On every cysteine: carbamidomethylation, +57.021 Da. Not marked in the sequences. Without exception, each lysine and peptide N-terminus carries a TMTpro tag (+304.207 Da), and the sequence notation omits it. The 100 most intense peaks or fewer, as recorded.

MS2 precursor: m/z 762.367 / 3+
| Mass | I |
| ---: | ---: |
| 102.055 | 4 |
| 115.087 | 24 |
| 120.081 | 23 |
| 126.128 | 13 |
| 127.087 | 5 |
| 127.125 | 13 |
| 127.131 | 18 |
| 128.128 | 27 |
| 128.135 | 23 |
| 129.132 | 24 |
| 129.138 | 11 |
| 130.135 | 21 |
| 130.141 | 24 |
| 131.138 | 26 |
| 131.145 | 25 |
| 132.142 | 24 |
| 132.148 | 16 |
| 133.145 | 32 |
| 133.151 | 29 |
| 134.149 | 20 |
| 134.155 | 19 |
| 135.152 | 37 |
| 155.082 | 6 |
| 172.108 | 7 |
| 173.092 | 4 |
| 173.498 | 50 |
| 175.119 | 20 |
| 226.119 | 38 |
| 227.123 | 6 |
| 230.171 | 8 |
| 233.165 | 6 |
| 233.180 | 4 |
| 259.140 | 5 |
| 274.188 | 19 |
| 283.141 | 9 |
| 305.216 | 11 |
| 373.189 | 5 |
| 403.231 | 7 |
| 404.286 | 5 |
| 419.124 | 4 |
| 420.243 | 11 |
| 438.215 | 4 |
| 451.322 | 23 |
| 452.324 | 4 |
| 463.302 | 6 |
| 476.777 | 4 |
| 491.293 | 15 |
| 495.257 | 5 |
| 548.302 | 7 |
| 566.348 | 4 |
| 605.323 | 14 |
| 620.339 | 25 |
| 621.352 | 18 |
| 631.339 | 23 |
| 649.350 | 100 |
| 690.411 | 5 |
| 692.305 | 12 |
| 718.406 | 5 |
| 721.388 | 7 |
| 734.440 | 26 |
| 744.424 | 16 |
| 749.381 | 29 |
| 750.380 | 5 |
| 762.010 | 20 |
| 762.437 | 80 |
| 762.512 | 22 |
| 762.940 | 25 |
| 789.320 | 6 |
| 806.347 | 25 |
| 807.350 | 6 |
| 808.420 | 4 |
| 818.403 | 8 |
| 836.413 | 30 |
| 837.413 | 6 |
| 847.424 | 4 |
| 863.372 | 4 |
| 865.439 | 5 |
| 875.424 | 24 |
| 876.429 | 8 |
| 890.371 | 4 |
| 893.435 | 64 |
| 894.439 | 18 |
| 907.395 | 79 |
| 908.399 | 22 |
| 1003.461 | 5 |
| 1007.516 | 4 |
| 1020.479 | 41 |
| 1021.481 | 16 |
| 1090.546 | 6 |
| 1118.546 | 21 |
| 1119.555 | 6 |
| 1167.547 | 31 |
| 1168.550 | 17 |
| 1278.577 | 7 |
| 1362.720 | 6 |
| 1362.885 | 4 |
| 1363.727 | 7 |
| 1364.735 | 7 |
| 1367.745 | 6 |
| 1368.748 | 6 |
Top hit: WEESGPQFITNCEEVR, near certain
Modified residues: only the fixed ones
Monoisotopic mass: 2284.0755 Da
Matched intensity: 66%
Backbone bonds with an ion: 13 of 15
Protein match: Mitotic spindle assembly checkpoint protein MAD2A (Mad2l1, Q9Z1B5)
Location: 167-182
Observed mass: 2284.079 Da
Order taken from the database: P6-Q7, C12-E13
Fragment matches: 175.119 [y1] | 274.188 [y2] | 403.231 [y3] | 692.305 [y5] | 806.347 [y6] | 907.395 [y7] | 1020.479 [y8] | 1167.547 [y9] | 491.293 [b1] | 620.339 [b2] | 749.381 [b3] | 836.413 [b4] | 893.435 [b5] | 1118.546 [b7] | 789.320 [y6-NH3] | 890.371 [y7-NH3] | 1003.461 [y8-NH3] | 1278.577 [y10-NH3] | 818.403 [b4-H2O] | 875.424 [b5-H2O] | 463.302 [a1] | 721.388 [a3] | 808.420 [a4] | 865.439 [a5] | 1090.546 [a7] | 127.087 [int. GP-CO] | 155.082 [int. GP] | 226.119 [int. PQ] | 283.141 [int. GPQ] | 373.189 [int. PQF] | 419.124 [int. CEE] | 102.055 [imm. E] | 120.081 [imm. F] | 305.216 [whole tag] | 126.128 [reporter] | 127.125 [reporter] | 127.131 [reporter] | 128.128 [reporter] | 128.135 [reporter] | 129.132 [reporter] | 129.138 [reporter] | 130.135 [reporter] | 130.141 [reporter] | 131.138 [reporter] | 131.145 [reporter] | 132.142 [reporter] | 132.148 [reporter] | 133.145 [reporter] | 133.151 [reporter] | 134.149 [reporter] | 134.155 [reporter] | 135.152 [reporter] | 227.123 [int. PQ isotope] | 750.380 [b3 isotope] | 807.350 [y6 isotope] | 837.413 [b4 isotope] | 876.429 [b5-H2O isotope] | 894.439 [b5 isotope] | 908.399 [y7 isotope] | 1021.481 [y8 isotope] | 1119.555 [b7 isotope] | 1168.550 [y9 isotope]

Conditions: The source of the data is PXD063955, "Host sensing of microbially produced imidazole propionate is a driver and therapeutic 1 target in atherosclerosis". Sample source (organism): Mus musculus. Protein digestion was performed with trypsin. MS instrument: Orbitrap Fusion | fragmentation: HCD.